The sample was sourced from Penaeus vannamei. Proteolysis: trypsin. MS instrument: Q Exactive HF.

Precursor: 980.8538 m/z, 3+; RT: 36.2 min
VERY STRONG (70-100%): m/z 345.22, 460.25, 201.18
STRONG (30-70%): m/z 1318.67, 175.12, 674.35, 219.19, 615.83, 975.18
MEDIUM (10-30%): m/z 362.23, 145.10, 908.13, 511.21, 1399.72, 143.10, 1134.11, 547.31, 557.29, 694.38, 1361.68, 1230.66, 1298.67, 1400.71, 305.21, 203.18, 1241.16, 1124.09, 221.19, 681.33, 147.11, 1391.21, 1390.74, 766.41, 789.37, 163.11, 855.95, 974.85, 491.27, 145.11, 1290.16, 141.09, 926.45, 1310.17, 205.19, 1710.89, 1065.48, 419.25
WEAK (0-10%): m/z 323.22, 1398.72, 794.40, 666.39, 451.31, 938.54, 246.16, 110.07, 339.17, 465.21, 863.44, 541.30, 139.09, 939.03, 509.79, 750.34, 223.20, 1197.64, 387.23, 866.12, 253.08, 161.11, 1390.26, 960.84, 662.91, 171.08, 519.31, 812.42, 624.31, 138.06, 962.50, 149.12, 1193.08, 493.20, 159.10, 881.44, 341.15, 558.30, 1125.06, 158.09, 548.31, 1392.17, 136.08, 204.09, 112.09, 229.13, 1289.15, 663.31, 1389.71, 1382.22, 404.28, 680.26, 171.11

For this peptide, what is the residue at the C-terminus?
Arginine (R)

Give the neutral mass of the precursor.
By the relation M = (m/z − 1.00728) × 3, M is 2939.540 Da.

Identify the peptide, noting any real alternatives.
(itraq8)-GGQFPARPDNVK(itraq8)FEDVDDVAR [0.99]

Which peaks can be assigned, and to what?
immonium R-NH3 112.09
y1-NH3 158.09
internal-VA 171.11
y1 175.12
y2-NH3 229.13
y2 246.16
y3 345.22
b1 362.23
b2 419.25
y4 460.25
b7²⁺ 509.79
a3 519.31
b3 547.31
b9²⁺ 615.83
a4 666.39
y6 674.35
b4 694.38
y7 789.37
y12²⁺ 855.95
b12²⁺ 938.54
p-H2O³⁺ 974.85
p-NH3³⁺ 975.18
y9 1065.48
y17²⁺ 1124.09
b15²⁺ 1134.11
y18²⁺ 1197.64
b9 1230.66
b17²⁺ 1241.16
y20²⁺ 1290.16
b18²⁺ 1298.67
y12 1710.89

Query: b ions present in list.
b1, b2, b3, b4, b7, b9, b12, b15, b17 and b18.

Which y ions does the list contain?
y1, y2, y3, y4, y6, y7, y9, y12, y17, y18 and y20.